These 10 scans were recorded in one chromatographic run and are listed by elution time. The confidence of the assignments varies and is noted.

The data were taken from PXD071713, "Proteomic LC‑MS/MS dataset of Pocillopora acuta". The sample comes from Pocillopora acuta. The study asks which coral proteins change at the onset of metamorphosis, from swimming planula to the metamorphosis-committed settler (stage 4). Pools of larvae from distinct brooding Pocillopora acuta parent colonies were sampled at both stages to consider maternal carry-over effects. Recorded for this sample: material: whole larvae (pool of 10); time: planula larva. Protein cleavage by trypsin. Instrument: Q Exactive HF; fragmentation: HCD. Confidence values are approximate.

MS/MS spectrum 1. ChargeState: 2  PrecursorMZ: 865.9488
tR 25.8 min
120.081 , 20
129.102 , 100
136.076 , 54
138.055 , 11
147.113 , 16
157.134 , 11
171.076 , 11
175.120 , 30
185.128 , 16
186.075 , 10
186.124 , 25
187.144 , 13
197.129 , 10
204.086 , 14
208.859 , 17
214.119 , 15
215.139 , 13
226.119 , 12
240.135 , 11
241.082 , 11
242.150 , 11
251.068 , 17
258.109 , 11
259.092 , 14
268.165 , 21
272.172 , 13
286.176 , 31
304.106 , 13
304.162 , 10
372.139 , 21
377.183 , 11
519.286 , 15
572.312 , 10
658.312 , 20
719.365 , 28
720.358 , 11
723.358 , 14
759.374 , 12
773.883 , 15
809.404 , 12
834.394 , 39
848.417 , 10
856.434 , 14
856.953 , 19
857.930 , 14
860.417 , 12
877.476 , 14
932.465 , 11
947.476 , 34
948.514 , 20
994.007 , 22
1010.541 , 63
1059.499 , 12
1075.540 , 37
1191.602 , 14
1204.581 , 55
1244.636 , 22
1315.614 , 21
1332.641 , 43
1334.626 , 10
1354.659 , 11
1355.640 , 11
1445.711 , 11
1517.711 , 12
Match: LATLQEQLDAESKER [0.99]
Precursor error: -0.9 ppm
Annotated peaks:
120.081 , 20 ?
129.102 , 100 ?
136.076 , 54 ?
138.055 , 11 ?
147.113 , 16 ?
157.134 , 11 a2
171.076 , 11 ?
175.120 , 30 y1
185.128 , 16 b2
186.075 , 10 ?
186.124 , 25 ?
187.144 , 13 ?
197.129 , 10 ?
204.086 , 14 ?
208.859 , 17 ?
214.119 , 15 ?
215.139 , 13 ?
226.119 , 12 ?
240.135 , 11 ?
241.082 , 11 ?
242.150 , 11 ?
251.068 , 17 ?
258.109 , 11 ?
259.092 , 14 ?
268.165 , 21 b3-H2O
272.172 , 13 ?
286.176 , 31 b3
304.106 , 13 ?
304.162 , 10 y2
372.139 , 21 ?
377.183 , 11 ?
519.286 , 15 y4
572.312 , 10 ?
658.312 , 20 y11-NH3 2+
719.365 , 28 y6
720.358 , 11 ?
723.358 , 14 y12 2+
759.374 , 12 ?
773.883 , 15 y13 2+
809.404 , 12 y14 2+
834.394 , 39 y7
848.417 , 10 ?
856.434 , 14 ?
856.953 , 19 precursor-H2O 2+
857.930 , 14 ?
860.417 , 12 ?
877.476 , 14 ?
932.465 , 11 ?
947.476 , 34 y8
948.514 , 20 ?
994.007 , 22 ?
1010.541 , 63 ?
1059.499 , 12 ?
1075.540 , 37 y9
1191.602 , 14 ?
1204.581 , 55 y10
1244.636 , 22 ?
1315.614 , 21 y11-NH3
1332.641 , 43 y11
1334.626 , 10 ?
1354.659 , 11 ?
1355.640 , 11 ?
1445.711 , 11 y12
1517.711 , 12 ?

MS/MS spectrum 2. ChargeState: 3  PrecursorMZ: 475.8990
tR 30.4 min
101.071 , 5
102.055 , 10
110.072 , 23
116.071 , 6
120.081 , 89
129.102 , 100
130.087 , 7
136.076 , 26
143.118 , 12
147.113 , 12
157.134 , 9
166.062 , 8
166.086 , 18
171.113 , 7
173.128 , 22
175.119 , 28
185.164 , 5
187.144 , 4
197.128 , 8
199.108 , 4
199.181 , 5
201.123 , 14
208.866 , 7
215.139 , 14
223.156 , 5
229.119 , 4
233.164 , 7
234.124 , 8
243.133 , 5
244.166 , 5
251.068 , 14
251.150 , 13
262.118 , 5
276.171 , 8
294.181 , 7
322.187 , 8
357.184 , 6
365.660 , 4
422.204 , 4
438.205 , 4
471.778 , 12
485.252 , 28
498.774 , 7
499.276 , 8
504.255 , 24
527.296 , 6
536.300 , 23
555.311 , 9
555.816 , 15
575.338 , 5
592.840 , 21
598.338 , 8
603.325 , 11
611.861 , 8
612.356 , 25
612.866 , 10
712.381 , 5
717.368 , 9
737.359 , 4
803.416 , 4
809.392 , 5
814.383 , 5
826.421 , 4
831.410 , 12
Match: none found

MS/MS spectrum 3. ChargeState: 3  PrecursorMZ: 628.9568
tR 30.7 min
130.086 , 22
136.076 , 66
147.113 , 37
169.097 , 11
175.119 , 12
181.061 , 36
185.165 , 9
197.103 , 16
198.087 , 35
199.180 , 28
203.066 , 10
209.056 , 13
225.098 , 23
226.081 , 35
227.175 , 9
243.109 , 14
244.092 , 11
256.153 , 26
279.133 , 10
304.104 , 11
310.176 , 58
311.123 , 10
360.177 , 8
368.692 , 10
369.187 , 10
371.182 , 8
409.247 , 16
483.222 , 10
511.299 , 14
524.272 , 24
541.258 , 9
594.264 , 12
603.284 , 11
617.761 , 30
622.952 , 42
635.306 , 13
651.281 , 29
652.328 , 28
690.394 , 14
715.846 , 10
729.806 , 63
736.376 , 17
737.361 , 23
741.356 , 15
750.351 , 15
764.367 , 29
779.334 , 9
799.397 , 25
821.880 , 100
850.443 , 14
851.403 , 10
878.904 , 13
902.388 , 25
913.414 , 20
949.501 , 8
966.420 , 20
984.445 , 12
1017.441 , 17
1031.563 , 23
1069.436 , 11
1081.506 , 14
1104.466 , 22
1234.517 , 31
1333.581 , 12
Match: QNPDRGISDCFQDVYK [0.90]
Annotated peaks:
130.086 , 22 y1-NH3
136.076 , 66 Y immonium
147.113 , 37 y1
169.097 , 11 ?
175.119 , 12 ?
181.061 , 36 ?
185.165 , 9 ?
197.103 , 16 ?
198.087 , 35 ?
199.180 , 28 ?
203.066 , 10 internal SD
209.056 , 13 ?
225.098 , 23 b2-H2O
226.081 , 35 b2-NH3
227.175 , 9 ?
243.109 , 14 b2
244.092 , 11 internal QD
256.153 , 26 ?
279.133 , 10 ?
304.104 , 11 ?
310.176 , 58 y2
311.123 , 10 ?
360.177 , 8 ?
368.692 , 10 ?
369.187 , 10 internal PDR
371.182 , 8 ?
409.247 , 16 y3
483.222 , 10 b9-H2O 2+
511.299 , 14 ?
524.272 , 24 y4
541.258 , 9 ?
594.264 , 12 b5-NH3
603.284 , 11 ?
617.761 , 30 ?
622.952 , 42 precursor-H2O 3+
635.306 , 13 y5-NH3
651.281 , 29 b6-NH3
652.328 , 28 y5
690.394 , 14 ?
715.846 , 10 y12 2+
729.806 , 63 b13-H2O 2+
736.376 , 17 ?
737.361 , 23 ?
741.356 , 15 ?
750.351 , 15 ?
764.367 , 29 b7-NH3
779.334 , 9 b14-H2O 2+
799.397 , 25 y6
821.880 , 100 y14 2+
850.443 , 14 ?
851.403 , 10 b8-NH3
878.904 , 13 y15 2+
902.388 , 25 ?
913.414 , 20 ?
949.501 , 8 ?
966.420 , 20 b9-NH3
984.445 , 12 ?
1017.441 , 17 y8
1031.563 , 23 ?
1069.436 , 11 b10-NH3
1081.506 , 14 ?
1104.466 , 22 y9
1234.517 , 31 ?
1333.581 , 12 ?

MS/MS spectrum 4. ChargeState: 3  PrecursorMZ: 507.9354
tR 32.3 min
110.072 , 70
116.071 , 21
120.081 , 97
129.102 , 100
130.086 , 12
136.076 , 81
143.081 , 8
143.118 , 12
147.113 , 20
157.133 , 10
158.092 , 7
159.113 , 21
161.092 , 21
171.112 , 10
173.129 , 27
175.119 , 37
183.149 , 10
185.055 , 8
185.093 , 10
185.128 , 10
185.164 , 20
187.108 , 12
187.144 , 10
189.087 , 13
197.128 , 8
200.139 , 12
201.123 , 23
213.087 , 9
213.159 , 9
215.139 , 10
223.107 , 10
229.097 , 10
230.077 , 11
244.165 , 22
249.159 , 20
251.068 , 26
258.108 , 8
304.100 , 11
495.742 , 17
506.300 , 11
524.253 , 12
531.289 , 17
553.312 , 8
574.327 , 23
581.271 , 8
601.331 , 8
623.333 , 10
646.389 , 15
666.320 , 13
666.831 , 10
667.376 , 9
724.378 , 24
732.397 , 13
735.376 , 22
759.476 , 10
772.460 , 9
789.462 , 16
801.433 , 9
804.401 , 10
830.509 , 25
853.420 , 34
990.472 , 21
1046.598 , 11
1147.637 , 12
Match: DNADYIAITEKLR [0.85]; other [0.15]
Precursor error: +0.6 ppm
Annotated peaks:
110.072 , 70 ?
116.071 , 21 ?
120.081 , 97 ?
129.102 , 100 ?
130.086 , 12 ?
136.076 , 81 Y immonium
143.081 , 8 ?
143.118 , 12 ?
147.113 , 20 ?
157.133 , 10 ?
158.092 , 7 y1-NH3
159.113 , 21 ?
161.092 , 21 ?
171.112 , 10 ?
173.129 , 27 ?
175.119 , 37 y1
183.149 , 10 ?
185.055 , 8 ?
185.093 , 10 ?
185.128 , 10 ?
185.164 , 20 ?
187.108 , 12 ?
187.144 , 10 ?
189.087 , 13 ?
197.128 , 8 ?
200.139 , 12 y3-NH3 2+
201.123 , 23 ?
213.087 , 9 ?
213.159 , 9 ?
215.139 , 10 ?
223.107 , 10 ?
229.097 , 10 ?
230.077 , 11 b2
244.165 , 22 ?
249.159 , 20 ?
251.068 , 26 ?
258.108 , 8 ?
304.100 , 11 ?
495.742 , 17 ?
506.300 , 11 ?
524.253 , 12 ?
531.289 , 17 ?
553.312 , 8 ?
574.327 , 23 ?
581.271 , 8 ?
601.331 , 8 ?
623.333 , 10 ?
646.389 , 15 y5
666.320 , 13 ?
666.831 , 10 ?
667.376 , 9 ?
724.378 , 24 ?
732.397 , 13 ?
735.376 , 22 ?
759.476 , 10 y6
772.460 , 9 ?
789.462 , 16 ?
801.433 , 9 ?
804.401 , 10 ?
830.509 , 25 y7
853.420 , 34 ?
990.472 , 21 ?
1046.598 , 11 ?
1147.637 , 12 ?

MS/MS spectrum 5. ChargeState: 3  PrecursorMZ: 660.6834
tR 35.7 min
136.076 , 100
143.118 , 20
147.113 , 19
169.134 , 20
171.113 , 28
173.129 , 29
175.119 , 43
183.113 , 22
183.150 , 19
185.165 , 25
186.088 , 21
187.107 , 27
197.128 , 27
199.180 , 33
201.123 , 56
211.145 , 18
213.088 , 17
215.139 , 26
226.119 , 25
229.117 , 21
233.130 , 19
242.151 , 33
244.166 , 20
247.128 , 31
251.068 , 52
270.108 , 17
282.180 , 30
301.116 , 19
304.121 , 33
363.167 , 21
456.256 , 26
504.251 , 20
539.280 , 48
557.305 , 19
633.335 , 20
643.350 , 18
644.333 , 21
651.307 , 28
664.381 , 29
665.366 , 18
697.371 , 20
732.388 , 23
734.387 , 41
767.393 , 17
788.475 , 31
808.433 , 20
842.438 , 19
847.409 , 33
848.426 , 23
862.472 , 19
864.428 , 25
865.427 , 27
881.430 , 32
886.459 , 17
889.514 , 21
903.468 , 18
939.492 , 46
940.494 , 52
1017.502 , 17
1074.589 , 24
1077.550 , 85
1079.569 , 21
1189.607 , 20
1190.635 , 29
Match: LGTNYLQLPVNCPYKTR [0.90]
Annotated peaks:
136.076 , 100 Y immonium
143.118 , 20 a2
147.113 , 19 ?
169.134 , 20 ?
171.113 , 28 b2
173.129 , 29 ?
175.119 , 43 y1
183.113 , 22 ?
183.150 , 19 ?
185.165 , 25 ?
186.088 , 21 ?
187.107 , 27 ?
197.128 , 27 ?
199.180 , 33 ?
201.123 , 56 ?
211.145 , 18 ?
213.088 , 17 ?
215.139 , 26 ?
226.119 , 25 ?
229.117 , 21 ?
233.130 , 19 ?
242.151 , 33 ?
244.166 , 20 a3
247.128 , 31 ?
251.068 , 52 ?
270.108 , 17 ?
282.180 , 30 ?
301.116 , 19 ?
304.121 , 33 ?
363.167 , 21 ?
456.256 , 26 ?
504.251 , 20 ?
539.280 , 48 y9 2+
557.305 , 19 ?
633.335 , 20 ?
643.350 , 18 ?
644.333 , 21 ?
651.307 , 28 ?
664.381 , 29 y5
665.366 , 18 ?
697.371 , 20 ?
732.388 , 23 ?
734.387 , 41 ?
767.393 , 17 y6
788.475 , 31 ?
808.433 , 20 ?
842.438 , 19 ?
847.409 , 33 ?
848.426 , 23 ?
862.472 , 19 ?
864.428 , 25 ?
865.427 , 27 ?
881.430 , 32 y7
886.459 , 17 ?
889.514 , 21 ?
903.468 , 18 b16 2+
939.492 , 46 ?
940.494 , 52 ?
1017.502 , 17 ?
1074.589 , 24 ?
1077.550 , 85 y9
1079.569 , 21 ?
1189.607 , 20 ?
1190.635 , 29 y10

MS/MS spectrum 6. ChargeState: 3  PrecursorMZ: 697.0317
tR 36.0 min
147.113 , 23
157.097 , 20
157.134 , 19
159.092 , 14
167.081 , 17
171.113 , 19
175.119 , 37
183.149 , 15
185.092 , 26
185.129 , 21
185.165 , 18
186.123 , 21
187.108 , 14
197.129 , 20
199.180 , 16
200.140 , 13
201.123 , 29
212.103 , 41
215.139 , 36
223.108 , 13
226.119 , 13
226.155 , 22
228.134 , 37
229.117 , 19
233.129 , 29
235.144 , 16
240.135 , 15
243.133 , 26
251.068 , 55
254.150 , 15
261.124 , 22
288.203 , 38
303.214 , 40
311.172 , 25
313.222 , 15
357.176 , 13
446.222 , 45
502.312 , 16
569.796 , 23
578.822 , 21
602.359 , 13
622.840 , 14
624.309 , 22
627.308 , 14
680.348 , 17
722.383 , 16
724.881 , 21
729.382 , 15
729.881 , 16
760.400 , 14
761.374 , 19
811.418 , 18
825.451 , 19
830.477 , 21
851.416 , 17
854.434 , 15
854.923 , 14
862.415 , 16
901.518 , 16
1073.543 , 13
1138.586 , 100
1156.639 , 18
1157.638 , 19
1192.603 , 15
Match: not identified

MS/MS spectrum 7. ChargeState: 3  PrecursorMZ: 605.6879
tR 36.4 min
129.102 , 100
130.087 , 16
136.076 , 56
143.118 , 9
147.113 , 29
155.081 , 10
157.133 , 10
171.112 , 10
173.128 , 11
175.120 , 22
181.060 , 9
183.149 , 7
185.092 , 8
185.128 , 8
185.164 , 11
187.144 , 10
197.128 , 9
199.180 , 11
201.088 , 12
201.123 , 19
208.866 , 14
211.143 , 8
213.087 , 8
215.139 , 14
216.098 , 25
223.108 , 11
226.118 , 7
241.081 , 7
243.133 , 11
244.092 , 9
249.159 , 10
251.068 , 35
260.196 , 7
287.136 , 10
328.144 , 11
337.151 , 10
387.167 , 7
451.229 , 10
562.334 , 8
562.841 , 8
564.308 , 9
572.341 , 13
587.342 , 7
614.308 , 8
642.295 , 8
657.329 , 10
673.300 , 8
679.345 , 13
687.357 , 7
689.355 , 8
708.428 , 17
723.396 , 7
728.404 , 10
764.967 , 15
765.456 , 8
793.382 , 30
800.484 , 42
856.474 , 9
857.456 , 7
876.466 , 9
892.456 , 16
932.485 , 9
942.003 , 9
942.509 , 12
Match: unknown

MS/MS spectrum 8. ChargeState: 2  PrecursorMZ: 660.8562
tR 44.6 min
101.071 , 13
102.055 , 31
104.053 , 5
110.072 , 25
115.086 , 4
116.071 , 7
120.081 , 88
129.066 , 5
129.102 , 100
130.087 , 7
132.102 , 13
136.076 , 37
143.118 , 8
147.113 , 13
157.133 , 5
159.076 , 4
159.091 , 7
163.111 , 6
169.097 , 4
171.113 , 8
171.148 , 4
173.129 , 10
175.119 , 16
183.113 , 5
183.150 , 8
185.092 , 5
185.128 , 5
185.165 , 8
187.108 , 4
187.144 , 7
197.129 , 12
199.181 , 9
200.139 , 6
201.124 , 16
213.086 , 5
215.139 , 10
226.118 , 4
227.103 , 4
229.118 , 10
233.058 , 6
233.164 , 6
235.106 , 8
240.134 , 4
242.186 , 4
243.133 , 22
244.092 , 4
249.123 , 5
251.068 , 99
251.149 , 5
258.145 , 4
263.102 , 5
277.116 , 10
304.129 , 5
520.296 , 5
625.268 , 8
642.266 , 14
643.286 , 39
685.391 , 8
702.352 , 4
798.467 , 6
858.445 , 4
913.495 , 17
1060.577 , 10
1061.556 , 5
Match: LKGSGLELDFEL [0.90]
Precursor error: +0.4 ppm
Annotated peaks:
101.071 , 13 ?
102.055 , 31 E immonium
104.053 , 5 ?
110.072 , 25 ?
115.086 , 4 ?
116.071 , 7 ?
120.081 , 88 F immonium
129.066 , 5 ?
129.102 , 100 ?
130.087 , 7 ?
132.102 , 13 y1
136.076 , 37 ?
143.118 , 8 ?
147.113 , 13 ?
157.133 , 5 ?
159.076 , 4 ?
159.091 , 7 ?
163.111 , 6 ?
169.097 , 4 ?
171.113 , 8 ?
171.148 , 4 ?
173.129 , 10 ?
175.119 , 16 ?
183.113 , 5 ?
183.150 , 8 ?
185.092 , 5 ?
185.128 , 5 ?
185.165 , 8 ?
187.108 , 4 ?
187.144 , 7 ?
197.129 , 12 ?
199.181 , 9 ?
200.139 , 6 ?
201.124 , 16 ?
213.086 , 5 ?
215.139 , 10 ?
226.118 , 4 ?
227.103 , 4 ?
229.118 , 10 ?
233.058 , 6 ?
233.164 , 6 ?
235.106 , 8 ?
240.134 , 4 ?
242.186 , 4 b2
243.133 , 22 y2-H2O
244.092 , 4 ?
249.123 , 5 ?
251.068 , 99 ?
251.149 , 5 ?
258.145 , 4 ?
263.102 , 5 ?
277.116 , 10 ?
304.129 , 5 ?
520.296 , 5 ?
625.268 , 8 ?
642.266 , 14 ?
643.286 , 39 ?
685.391 , 8 b7
702.352 , 4 ?
798.467 , 6 b8
858.445 , 4 ?
913.495 , 17 b9
1060.577 , 10 b10
1061.556 , 5 ?

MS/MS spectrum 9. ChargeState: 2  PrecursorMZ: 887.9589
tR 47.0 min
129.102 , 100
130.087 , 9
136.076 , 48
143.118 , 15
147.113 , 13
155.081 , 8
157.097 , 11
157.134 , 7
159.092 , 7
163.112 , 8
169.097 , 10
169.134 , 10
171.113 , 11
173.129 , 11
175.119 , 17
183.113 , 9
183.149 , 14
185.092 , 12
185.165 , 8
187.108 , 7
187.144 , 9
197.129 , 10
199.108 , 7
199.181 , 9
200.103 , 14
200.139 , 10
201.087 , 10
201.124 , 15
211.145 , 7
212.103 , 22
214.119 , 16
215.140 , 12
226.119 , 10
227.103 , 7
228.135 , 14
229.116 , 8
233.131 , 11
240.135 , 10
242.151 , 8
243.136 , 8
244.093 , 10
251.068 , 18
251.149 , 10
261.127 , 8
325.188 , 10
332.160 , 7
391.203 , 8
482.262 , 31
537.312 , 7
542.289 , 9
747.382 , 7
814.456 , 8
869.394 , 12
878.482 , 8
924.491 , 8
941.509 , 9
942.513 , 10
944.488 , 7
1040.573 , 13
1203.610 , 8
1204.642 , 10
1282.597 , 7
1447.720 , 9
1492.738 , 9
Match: no reliable match

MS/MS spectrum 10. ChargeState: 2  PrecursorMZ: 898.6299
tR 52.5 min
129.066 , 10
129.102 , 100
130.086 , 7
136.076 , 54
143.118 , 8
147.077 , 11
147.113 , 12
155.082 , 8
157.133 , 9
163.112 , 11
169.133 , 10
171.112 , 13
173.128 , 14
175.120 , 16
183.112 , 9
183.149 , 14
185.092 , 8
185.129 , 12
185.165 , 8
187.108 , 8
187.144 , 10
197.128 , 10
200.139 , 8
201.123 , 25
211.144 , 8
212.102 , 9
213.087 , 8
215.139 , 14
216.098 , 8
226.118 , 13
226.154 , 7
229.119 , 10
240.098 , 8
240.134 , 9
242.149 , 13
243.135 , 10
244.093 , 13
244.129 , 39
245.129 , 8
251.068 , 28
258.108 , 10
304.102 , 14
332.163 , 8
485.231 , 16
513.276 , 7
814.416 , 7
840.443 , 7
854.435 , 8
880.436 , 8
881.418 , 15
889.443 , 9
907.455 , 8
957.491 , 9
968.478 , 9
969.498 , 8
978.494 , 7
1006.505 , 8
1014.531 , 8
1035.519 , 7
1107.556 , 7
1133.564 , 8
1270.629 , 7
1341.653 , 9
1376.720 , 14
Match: unidentified